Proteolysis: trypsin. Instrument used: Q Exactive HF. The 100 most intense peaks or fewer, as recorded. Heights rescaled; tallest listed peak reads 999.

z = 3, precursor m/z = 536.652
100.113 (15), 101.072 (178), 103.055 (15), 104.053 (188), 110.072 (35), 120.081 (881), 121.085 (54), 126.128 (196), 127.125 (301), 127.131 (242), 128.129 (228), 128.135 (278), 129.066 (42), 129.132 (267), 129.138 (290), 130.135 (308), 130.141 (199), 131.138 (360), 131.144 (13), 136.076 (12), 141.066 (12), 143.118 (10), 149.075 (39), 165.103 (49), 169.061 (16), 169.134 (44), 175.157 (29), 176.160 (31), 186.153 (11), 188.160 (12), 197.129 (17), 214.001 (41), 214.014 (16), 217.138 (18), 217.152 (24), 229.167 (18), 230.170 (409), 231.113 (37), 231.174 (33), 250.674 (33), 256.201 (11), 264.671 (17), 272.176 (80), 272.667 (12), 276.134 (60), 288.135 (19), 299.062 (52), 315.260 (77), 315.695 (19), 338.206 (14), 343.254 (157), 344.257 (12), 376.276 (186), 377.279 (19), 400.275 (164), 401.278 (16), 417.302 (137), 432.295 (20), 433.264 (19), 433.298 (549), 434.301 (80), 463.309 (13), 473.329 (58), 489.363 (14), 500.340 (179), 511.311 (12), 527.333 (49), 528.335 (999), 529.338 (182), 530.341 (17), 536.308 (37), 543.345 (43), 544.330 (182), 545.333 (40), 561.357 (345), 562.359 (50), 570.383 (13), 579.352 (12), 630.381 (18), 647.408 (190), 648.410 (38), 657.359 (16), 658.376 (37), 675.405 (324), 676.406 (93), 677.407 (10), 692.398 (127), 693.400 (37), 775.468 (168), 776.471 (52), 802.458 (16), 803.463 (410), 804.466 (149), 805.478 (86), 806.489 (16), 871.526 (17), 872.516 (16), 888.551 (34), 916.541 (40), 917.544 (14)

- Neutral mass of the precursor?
  1606.934 Da = 3 × (m/z − 1.00728).

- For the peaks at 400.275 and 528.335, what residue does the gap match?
  The residue matching the gap of 128.060 is glutamine (Q), residue mass 128.059.

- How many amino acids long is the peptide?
  It has 10 residues.

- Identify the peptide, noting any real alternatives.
  (tmt)-IGQFQLMQGK(tmt) [firm]

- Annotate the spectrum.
  101.072 is Imm-Q, 104.053 is Imm-M, 120.081 is Imm-F, 121.085 is Imm-F iso1, 126.128 is reporter, 127.125 is reporter, 127.131 is reporter, 128.129 is reporter, 128.135 is reporter, 129.132 is reporter, 129.138 is reporter, 130.135 is reporter, 130.141 is reporter, 131.138 is reporter, 131.144 is reporter, 217.152 is y2 2+, 230.170 is cleaved tag, 231.174 is cleaved tag iso1, 272.667 is y3-NH3 2+, 276.134 is internal-QF, 315.260 is a1, 343.254 is b1, 344.257 is b1 iso1, 376.276 is y1, 377.279 is y1 iso1, 400.275 is b2, 401.278 is b2 iso1, 433.298 is y2, 434.301 is y2 iso1, 500.340 is a3, 511.311 is b3-NH3, 528.335 is b3, 529.338 is b3 iso1, 530.341 is b3 iso2, 543.345 is y3-H2O, 544.330 is y3-NH3, 545.333 is y3-NH3 iso1, 561.357 is y3, 562.359 is y3 iso1, 647.408 is a4, 648.410 is a4 iso1, 658.376 is b4-NH3, 675.405 is b4, 676.406 is b4 iso1, 677.407 is b4 iso2, 692.398 is y4, 693.400 is y4 iso1, 775.468 is a5, 776.471 is a5 iso1, 803.463 is b5, 804.466 is b5 iso1, 888.551 is a6, 916.541 is b6, 917.544 is b6 iso1